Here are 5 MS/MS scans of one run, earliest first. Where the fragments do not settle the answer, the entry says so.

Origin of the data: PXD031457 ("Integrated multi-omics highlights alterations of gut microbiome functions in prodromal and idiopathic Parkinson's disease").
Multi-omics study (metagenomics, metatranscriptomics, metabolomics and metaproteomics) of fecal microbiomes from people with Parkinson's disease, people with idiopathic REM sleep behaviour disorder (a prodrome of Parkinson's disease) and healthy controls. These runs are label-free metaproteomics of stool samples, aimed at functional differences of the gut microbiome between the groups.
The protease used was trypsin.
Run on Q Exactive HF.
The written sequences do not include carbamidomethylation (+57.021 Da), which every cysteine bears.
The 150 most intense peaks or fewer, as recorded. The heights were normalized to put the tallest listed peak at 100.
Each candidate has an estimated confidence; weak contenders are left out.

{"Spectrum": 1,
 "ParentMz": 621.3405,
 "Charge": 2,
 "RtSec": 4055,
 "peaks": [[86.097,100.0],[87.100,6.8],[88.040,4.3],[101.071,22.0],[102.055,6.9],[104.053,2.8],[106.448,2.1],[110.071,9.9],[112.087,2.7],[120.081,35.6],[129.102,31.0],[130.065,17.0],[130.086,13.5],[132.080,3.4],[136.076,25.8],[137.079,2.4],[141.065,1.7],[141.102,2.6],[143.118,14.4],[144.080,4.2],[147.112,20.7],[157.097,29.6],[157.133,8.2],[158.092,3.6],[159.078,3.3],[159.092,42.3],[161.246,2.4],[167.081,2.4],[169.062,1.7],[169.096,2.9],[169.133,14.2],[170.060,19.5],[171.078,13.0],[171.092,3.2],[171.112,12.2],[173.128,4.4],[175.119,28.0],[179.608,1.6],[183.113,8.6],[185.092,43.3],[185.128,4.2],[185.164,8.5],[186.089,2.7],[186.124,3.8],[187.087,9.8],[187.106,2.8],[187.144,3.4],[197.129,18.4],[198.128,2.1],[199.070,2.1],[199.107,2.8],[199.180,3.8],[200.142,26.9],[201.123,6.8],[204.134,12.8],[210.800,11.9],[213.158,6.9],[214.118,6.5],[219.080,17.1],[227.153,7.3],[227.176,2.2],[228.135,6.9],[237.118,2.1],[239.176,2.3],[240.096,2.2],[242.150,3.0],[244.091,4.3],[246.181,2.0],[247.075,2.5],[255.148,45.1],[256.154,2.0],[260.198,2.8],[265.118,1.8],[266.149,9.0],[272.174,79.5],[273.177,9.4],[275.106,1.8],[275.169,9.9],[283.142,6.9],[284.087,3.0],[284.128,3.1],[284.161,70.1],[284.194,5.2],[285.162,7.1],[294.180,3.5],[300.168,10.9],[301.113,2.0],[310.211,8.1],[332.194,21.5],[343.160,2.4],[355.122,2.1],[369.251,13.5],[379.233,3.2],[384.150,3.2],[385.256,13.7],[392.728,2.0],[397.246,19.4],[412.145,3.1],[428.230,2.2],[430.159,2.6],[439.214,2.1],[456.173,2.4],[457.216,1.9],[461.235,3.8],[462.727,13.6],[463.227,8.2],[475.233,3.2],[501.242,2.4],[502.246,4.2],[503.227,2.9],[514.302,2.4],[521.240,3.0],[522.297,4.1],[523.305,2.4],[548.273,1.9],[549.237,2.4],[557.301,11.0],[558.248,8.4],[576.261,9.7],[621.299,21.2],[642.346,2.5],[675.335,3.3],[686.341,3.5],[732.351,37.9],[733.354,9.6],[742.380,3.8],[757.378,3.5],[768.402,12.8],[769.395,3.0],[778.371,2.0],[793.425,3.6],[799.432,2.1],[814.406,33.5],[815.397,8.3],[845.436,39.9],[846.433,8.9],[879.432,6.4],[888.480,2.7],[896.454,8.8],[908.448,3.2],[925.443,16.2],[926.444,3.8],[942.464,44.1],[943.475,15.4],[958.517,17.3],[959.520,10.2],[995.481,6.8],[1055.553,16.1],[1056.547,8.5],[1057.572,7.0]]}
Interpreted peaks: 147.112 -> y1 | 204.134 -> y2 | 275.169 -> y3 | 332.194 -> y4 | 461.235 -> y5 | 576.261 -> y6 | 675.335 -> y7 | 732.351 -> y8 | 845.436 -> y9 | 958.517 -> y10 | 185.092 -> b2 | 284.161 -> b3 | 397.246 -> b4 | 129.102 -> y1-H2O | 130.086 -> y1-NH3 | 186.124 -> y2-H2O | 187.106 -> y2-NH3 | 558.248 -> y6-H2O | 167.081 -> b2-H2O | 266.149 -> b3-H2O | 379.233 -> b4-H2O | 157.097 -> a2 | 369.251 -> a4 | 186.089 -> GAG internal | 284.194 -> ILG internal | 310.211 -> PVI internal | 86.097 -> Imm-L/I | 102.055 -> Imm-E | 87.100 -> Imm-L/I iso1 | 285.162 -> b3 iso1 | 733.354 -> y8 iso1 | 846.433 -> y9 iso1 | 959.520 -> y10 iso1
Best match: SPVILGVS[Formyl]EGAGK
Certainty: 90%
Could also be: none in contention
Modified residues: formylation on S8
Monoisotopic mass: 1240.6663 Da
Matched intensity: 37%

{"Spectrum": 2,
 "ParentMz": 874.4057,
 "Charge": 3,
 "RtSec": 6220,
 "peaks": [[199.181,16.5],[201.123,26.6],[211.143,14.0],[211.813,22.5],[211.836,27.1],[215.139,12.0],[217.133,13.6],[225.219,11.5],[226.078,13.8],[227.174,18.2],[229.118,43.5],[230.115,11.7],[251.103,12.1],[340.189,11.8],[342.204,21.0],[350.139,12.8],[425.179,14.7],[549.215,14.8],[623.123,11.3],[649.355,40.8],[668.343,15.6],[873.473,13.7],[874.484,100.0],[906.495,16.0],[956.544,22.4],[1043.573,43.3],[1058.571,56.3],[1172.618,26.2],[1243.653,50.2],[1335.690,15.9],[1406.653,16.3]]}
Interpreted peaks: 649.355 -> y5 | 906.495 -> y8 | 1335.690 -> y12 | 668.343 -> y12++ | 549.215 -> b5
Best match: M[Oxidation]VCAACDTYPVPGFQGVTPLEYK at M+2
Certainty: 60%
Could also be: none in contention

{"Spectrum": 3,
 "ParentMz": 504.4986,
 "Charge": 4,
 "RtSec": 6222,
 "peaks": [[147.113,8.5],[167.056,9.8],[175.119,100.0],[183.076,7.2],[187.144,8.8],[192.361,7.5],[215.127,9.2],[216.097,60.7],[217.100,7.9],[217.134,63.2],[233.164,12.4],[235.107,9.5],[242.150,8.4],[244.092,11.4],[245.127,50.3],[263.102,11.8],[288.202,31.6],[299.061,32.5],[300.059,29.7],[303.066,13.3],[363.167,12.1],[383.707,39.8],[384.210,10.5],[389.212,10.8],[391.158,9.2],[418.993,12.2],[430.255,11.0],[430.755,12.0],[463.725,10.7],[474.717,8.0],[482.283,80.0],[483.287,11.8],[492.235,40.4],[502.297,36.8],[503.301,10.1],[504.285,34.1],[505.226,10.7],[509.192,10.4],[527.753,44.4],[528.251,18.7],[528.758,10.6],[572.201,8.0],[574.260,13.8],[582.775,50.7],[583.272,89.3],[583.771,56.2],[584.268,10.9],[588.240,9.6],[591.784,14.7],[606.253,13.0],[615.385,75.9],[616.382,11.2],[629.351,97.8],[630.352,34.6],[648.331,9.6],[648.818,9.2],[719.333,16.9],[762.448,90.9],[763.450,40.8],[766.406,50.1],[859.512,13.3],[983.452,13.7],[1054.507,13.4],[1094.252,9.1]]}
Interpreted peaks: 175.119 -> y1 | 288.202 -> y2 | 482.283 -> y4 | 629.351 -> y5 | 766.406 -> y6 | 383.707 -> y6++ | 463.725 -> y7++ | 983.452 -> y8 | 492.235 -> y8++ | 1054.507 -> y9 | 527.753 -> y9++ | 591.784 -> y10++ | 648.331 -> y11++ | 216.097 -> b2 | 363.167 -> b3 | 606.253 -> b5 | 719.333 -> b6 | 583.272 -> y10-NH3++ | 588.240 -> b5-H2O | 235.107 -> FD-CO internal | 242.150 -> QL internal | 244.092 -> DQ internal | 263.102 -> FD internal | 391.158 -> FDQ internal | 483.287 -> QLLQ internal | 217.100 -> b2 iso1 | 384.210 -> y6++ iso1 | 528.251 -> y9++ iso1 | 528.758 -> y9++ iso2 | 583.771 -> y10-NH3++ iso1 | 584.268 -> y10-NH3++ iso2 | 630.352 -> y5 iso1
Best match: TNFDQLLQAGCHFGHLR at M+1
Certainty: 99%
Could also be: none in contention
Modified residues: only the fixed ones
Monoisotopic mass: 2012.9639 Da
Matched intensity: 57%

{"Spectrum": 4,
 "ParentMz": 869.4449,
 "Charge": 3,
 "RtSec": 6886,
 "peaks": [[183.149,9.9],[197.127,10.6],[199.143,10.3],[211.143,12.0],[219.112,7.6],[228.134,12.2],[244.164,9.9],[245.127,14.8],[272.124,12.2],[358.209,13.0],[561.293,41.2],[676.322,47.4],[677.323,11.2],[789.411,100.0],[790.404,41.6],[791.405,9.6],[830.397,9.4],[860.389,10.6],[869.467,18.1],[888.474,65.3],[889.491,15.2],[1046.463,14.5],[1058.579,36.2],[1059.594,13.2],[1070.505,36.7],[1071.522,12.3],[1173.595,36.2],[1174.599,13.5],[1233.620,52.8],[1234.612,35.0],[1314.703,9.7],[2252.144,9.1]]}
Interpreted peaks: 561.293 -> y5 | 676.322 -> y6 | 789.411 -> y7 | 888.474 -> y8 | 1058.579 -> y10 | 1173.595 -> y11 | 860.389 -> b10 | 1070.505 -> b12 | 183.149 -> PL-CO internal | 199.143 -> VV internal | 211.143 -> PL internal | 272.124 -> VDG internal | 677.323 -> y6 iso1 | 790.404 -> y7 iso1 | 791.405 -> y7 iso2 | 889.491 -> y8 iso1 | 1059.594 -> y10 iso1 | 1071.522 -> b12 iso1 | 1174.599 -> y11 iso1
Best match: GGASLSASNDPLYVVDGLVIDNQTAK at M+2
Certainty: 90%
Could also be: none in contention
Modified residues: none
Monoisotopic mass: 2603.3079 Da
Matched intensity: 71%

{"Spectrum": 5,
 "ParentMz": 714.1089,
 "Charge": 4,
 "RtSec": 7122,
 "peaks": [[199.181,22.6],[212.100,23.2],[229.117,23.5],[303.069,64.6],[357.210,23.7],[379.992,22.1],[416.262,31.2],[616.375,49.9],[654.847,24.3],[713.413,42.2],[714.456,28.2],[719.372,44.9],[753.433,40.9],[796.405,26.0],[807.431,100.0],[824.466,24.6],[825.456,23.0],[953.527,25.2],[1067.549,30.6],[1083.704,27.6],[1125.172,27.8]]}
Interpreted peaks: 416.262 -> y3 | 616.375 -> y5 | 753.433 -> y6 | 824.466 -> y7 | 953.527 -> y8 | 1067.549 -> y9 | 654.847 -> y12++ | 719.372 -> y13++ | 807.431 -> y7-NH3 | 796.405 -> y15-H2O++ | 825.456 -> y7 iso1
Best match: ASSNAQDGISAIQTAEGALNEAHSILQR at M+1
Certainty: 90%
Could also be: none in contention
Modified residues: none
Monoisotopic mass: 2851.4060 Da
Matched intensity: 58%